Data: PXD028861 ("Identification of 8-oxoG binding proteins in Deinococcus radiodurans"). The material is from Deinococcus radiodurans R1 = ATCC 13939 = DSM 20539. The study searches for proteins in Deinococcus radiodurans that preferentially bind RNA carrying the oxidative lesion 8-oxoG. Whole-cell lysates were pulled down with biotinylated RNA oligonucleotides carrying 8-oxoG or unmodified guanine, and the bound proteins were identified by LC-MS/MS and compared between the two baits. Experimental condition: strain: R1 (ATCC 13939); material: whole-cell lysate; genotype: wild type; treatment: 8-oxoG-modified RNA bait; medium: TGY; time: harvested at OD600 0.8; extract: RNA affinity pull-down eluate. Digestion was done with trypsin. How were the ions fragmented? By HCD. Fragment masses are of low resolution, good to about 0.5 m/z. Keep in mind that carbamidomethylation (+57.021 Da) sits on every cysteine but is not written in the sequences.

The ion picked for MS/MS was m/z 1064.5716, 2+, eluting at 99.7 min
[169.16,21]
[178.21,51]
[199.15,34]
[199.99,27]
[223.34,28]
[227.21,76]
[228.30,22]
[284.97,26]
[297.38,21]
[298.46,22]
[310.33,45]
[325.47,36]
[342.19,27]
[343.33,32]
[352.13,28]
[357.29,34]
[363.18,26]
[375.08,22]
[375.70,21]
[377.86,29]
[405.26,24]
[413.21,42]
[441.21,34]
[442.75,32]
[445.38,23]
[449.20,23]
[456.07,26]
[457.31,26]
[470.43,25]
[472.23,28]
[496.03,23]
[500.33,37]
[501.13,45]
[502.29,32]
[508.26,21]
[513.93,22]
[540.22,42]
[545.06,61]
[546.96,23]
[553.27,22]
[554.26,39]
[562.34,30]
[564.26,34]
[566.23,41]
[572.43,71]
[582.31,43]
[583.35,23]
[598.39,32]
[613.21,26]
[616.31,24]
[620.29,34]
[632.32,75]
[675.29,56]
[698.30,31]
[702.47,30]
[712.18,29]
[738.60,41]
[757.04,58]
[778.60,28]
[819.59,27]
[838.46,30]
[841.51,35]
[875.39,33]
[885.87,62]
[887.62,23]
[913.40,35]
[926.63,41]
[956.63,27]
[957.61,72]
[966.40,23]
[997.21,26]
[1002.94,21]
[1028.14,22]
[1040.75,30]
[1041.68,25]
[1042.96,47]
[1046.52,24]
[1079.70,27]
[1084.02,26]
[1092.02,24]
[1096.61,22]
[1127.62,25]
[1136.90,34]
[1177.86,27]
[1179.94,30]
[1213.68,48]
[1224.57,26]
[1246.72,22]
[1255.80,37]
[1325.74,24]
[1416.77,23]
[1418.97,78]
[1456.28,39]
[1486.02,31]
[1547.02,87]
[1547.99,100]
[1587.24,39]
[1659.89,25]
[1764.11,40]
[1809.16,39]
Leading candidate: IAGGAVIGAYSVITDSVIHER
Confidence in the match: probable, 90%
Other contenders: none found
Mods: none
Formula: C94H154N26O30
Explained intensity: 15%
Bond coverage: 8 of 20
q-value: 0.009
Species: Deinococcus radiodurans
Order not shown by the fragments: I1-V6, G8-A9, S11-I13, T14-V17, E20-R21
Ion assignments: y_3 at 441.21, y_4 at 554.26, b_7 at 582.31, b_19²⁺ at 913.40, y_8 at 956.63, y_11 at 1255.80, y_12 at 1418.97, y_14 at 1547.02, y_14 isotope at 1547.99, y_15 at 1659.89